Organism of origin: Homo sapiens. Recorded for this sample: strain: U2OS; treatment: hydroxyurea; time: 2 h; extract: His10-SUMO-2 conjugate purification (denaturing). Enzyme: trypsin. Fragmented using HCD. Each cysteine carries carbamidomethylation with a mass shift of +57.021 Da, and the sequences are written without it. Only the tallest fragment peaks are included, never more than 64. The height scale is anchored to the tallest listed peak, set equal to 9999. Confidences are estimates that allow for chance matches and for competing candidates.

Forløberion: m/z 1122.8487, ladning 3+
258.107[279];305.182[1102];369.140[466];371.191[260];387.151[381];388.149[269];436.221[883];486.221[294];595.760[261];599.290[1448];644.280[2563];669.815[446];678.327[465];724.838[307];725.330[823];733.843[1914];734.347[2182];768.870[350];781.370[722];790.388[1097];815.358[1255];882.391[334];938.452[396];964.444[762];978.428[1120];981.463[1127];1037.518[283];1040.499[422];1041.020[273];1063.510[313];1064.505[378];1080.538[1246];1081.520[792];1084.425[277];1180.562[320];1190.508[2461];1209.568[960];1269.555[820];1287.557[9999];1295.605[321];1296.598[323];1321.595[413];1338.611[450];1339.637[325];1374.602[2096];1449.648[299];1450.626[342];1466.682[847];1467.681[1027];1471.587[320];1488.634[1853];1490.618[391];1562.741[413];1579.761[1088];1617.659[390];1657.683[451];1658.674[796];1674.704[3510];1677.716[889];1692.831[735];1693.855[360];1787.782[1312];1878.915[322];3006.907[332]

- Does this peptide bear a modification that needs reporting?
  The answer is yes: carbamylation on the N-terminus.

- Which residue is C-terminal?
  Lysine, i.e. K.

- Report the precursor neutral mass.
  Multiplying (m/z − 1.00728) by 3 gives a neutral mass of 3365.524 Da.

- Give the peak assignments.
  305.182 (y3 +TGK), 436.221 (y4 +M), 599.290 (y5 +Y), 815.358 (y7 +SE), 978.428 (y8 +Y), 1190.508 (y10 +PD), 595.760 (y10^2), 1287.557 (y11 +P), 644.280 (y11^2), 1374.602 (y12 +S), 1488.634 (y13 +N), 1617.659 (y14 +E), 1674.704 (y15 +G), 1787.782 (y16 +I), 882.391 (b7), 981.463 (b8 +V), 1080.538 (b9 +V), 1209.568 (b10 +E), 1338.611 (b11 +E), 669.815 (b11^2), 1466.682 (b12 +Q), 733.843 (b12^2), 1579.761 (b13 +I), 790.388 (b13^2), 1692.831 (b14 +I), 1878.915 (b16 +GE), 1040.499 (b18^2 +NS), 1269.555 (y11-H2O), 1471.587 (y13-NH3), 1657.683 (y15-NH3), 964.444 (b8-NH3), 1063.510 (b9-NH3), 1321.595 (b11-NH3), 1449.648 (b12-NH3), 724.838 (b12-H2O^2), 725.330 (b12-NH3^2), 1562.741 (b13-NH3), 781.370 (b13-H2O^2), 258.107 (int EQ), 369.140 (int EEQ-H2O), 371.191 (int EQI), 387.151 (int EEQ), 388.149 (int GENS), 486.221 (int VEEQ), 734.347 (b12^2 13C), 1064.505 (b9-NH3 13C), 1467.681 (b12 13C), 1658.674 (y15-NH3 13C)

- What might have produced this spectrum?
  [Carbamyl]-KDIDHETVVEEQIIGENSPPDYSEYMTGK
Match confidence: 99%

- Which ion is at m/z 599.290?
  Identity of m/z 599.290: y5 - the last 5 residues (YMTGK), charge 1+.